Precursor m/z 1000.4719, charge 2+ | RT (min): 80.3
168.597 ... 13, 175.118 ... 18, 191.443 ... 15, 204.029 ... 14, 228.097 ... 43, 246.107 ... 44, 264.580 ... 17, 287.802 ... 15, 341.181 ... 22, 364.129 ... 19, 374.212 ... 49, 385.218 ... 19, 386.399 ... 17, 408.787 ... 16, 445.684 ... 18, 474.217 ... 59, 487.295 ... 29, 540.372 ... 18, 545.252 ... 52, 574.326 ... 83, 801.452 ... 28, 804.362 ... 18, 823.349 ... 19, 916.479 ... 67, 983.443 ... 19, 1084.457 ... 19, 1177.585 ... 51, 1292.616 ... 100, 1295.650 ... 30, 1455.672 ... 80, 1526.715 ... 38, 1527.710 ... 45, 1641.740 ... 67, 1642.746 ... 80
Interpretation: (cam)-TSIDAYDNFDNISLAQR [fair]
Precursor neutral mass: 1998.929 Da
Peak identities: 1292.616 y11, 574.326 y5, 1642.746 y14 iso1, 1455.672 y12, 1641.740 y14, 916.479 y8, 474.217 b4, 545.252 b5, 1177.585 y10, 374.212 y3, 1527.710 y13 iso1, 246.107 b2, 228.097 b2-18, 1526.715 y13, 487.295 y4, 801.452 y7, 341.181 b3-18, 823.349 b7, 1084.457 b9, 175.118 y1

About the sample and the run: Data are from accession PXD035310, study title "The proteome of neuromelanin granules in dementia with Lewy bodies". In terms of species, the sample is from Homo sapiens. Cleaved with trypsin. The mass spectrometer used was Orbitrap Fusion Lumos, with HCD as the fragmentation method.